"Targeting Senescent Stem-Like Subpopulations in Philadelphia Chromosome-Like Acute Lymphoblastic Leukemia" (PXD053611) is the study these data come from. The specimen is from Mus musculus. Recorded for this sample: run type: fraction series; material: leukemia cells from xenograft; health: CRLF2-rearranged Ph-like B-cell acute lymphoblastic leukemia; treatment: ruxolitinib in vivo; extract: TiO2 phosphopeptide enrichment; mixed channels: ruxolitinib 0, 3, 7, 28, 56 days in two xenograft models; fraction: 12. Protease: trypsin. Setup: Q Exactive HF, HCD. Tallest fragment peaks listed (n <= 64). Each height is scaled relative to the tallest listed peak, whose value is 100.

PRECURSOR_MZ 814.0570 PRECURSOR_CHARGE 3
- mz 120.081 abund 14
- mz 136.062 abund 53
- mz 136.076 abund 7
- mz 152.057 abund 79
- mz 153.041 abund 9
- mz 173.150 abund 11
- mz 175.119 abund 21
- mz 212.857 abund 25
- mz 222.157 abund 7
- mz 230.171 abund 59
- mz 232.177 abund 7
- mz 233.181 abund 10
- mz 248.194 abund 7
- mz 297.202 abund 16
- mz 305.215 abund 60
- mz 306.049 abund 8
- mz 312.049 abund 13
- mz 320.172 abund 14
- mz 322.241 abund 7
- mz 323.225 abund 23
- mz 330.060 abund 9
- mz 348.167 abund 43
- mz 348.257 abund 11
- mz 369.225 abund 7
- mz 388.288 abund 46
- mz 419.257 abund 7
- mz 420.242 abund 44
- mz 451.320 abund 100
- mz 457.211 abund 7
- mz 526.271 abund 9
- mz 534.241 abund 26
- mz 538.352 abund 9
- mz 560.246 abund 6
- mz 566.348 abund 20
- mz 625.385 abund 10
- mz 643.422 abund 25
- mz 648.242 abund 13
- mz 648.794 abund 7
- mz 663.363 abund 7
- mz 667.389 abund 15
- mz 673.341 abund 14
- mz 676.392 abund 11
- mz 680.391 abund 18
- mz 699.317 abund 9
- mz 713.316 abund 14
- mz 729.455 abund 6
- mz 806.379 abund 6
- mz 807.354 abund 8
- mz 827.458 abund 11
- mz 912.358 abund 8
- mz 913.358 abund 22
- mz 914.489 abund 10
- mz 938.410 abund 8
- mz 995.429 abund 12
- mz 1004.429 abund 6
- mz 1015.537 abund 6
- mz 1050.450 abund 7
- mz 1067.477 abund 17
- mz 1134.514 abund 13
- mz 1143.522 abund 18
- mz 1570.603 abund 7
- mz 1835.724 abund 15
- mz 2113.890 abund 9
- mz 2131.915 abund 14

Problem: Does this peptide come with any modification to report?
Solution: Yes, the peptide is modified: a TMTpro tag on the N-terminus, carbamidomethylation on C2 and a TMTpro tag on K15.

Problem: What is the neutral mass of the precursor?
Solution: A neutral mass of 2439.149 Da follows from (m/z − 1.00728) × 3.

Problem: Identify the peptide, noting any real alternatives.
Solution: (+304.21)-DC(+57.02)SREDTQETSFNDK(+304.21)
Assignment confidence: 99%

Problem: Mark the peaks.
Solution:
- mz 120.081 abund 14 imm. F
- mz 136.062 abund 53 n/a
- mz 136.076 abund 7 n/a
- mz 152.057 abund 79 n/a
- mz 153.041 abund 9 n/a
- mz 173.150 abund 11 n/a
- mz 175.119 abund 21 n/a
- mz 212.857 abund 25 n/a
- mz 222.157 abund 7 n/a
- mz 230.171 abund 59 n/a
- mz 232.177 abund 7 n/a
- mz 233.181 abund 10 n/a
- mz 248.194 abund 7 n/a
- mz 297.202 abund 16 n/a
- mz 305.215 abund 60 tag ion
- mz 306.049 abund 8 n/a
- mz 312.049 abund 13 n/a
- mz 320.172 abund 14 n/a
- mz 322.241 abund 7 n/a
- mz 323.225 abund 23 n/a
- mz 330.060 abund 9 n/a
- mz 348.167 abund 43 n/a
- mz 348.257 abund 11 n/a
- mz 369.225 abund 7 n/a
- mz 388.288 abund 46 n/a
- mz 419.257 abund 7 n/a
- mz 420.242 abund 44 b1
- mz 451.320 abund 100 y1
- mz 457.211 abund 7 n/a
- mz 526.271 abund 9 n/a
- mz 534.241 abund 26 b6²⁺
- mz 538.352 abund 9 n/a
- mz 560.246 abund 6 n/a
- mz 566.348 abund 20 y2
- mz 625.385 abund 10 n/a
- mz 643.422 abund 25 n/a
- mz 648.242 abund 13 n/a
- mz 648.794 abund 7 b8²⁺
- mz 663.363 abund 7 y3-NH3
- mz 667.389 abund 15 n/a
- mz 673.341 abund 14 n/a
- mz 676.392 abund 11 n/a
- mz 680.391 abund 18 y3
- mz 699.317 abund 9 n/a
- mz 713.316 abund 14 b9²⁺
- mz 729.455 abund 6 n/a
- mz 806.379 abund 6 b4-NH3
- mz 807.354 abund 8 b11²⁺
- mz 827.458 abund 11 y4
- mz 912.358 abund 8 n/a
- mz 913.358 abund 22 n/a
- mz 914.489 abund 10 y5
- mz 938.410 abund 8 n/a
- mz 995.429 abund 12 b14²⁺
- mz 1004.429 abund 6 n/a
- mz 1015.537 abund 6 y6
- mz 1050.450 abund 7 b6-NH3
- mz 1067.477 abund 17 b6
- mz 1134.514 abund 13 n/a
- mz 1143.522 abund 18 n/a
- mz 1570.603 abund 7 n/a
- mz 1835.724 abund 15 n/a
- mz 2113.890 abund 9 n/a
- mz 2131.915 abund 14 n/a

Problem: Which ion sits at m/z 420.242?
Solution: m/z: 420.242 | Ion: b1 | Description: the first residue (D), charge 1+

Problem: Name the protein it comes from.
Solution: Neutrophilic granule protein (Ngp, O08692), residues 118 to 132.

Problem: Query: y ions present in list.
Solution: y1, y2, y3, y4, y5 and y6.